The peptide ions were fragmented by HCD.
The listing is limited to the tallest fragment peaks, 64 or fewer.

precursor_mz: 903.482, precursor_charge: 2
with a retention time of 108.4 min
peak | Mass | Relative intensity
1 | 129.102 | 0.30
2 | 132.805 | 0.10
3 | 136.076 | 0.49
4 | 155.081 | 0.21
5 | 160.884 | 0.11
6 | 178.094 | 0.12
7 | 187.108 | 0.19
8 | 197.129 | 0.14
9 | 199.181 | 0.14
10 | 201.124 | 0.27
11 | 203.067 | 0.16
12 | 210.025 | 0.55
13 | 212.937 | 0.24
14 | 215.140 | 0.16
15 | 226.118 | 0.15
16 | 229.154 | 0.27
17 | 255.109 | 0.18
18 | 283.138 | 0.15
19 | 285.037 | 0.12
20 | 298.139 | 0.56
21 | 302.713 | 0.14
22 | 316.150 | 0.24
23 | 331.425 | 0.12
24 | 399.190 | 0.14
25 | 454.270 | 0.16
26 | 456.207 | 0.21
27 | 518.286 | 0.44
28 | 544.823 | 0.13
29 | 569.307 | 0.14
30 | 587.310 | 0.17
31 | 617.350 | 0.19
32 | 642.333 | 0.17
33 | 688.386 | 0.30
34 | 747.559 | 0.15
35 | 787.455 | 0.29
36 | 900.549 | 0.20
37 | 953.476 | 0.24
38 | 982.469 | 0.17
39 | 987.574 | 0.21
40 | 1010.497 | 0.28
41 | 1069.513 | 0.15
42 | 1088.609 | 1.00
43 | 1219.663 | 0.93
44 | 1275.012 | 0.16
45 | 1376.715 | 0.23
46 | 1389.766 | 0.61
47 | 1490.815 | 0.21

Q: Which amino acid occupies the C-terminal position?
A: Lysine, written K.

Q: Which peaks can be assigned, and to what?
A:
y1-H2O: 129.10
internal LT-H2O: 197.13
internal SL: 201.12
b2: 203.07
internal LT: 215.14
b3-H2O: 298.14
b3: 316.15
b4-H2O: 399.19
b5-H2O: 456.21
y4: 518.29
y10(2+): 544.82
b6: 587.31
y5: 617.35
y6: 688.39
y7: 787.46
y8: 900.55
y9: 987.57
y10: 1088.61
y11: 1219.66
y13: 1389.77
y14: 1490.82

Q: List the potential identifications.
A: DSLTGLMTSLVAVELEK [99%]

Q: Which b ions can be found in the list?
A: b2, b3 and b6.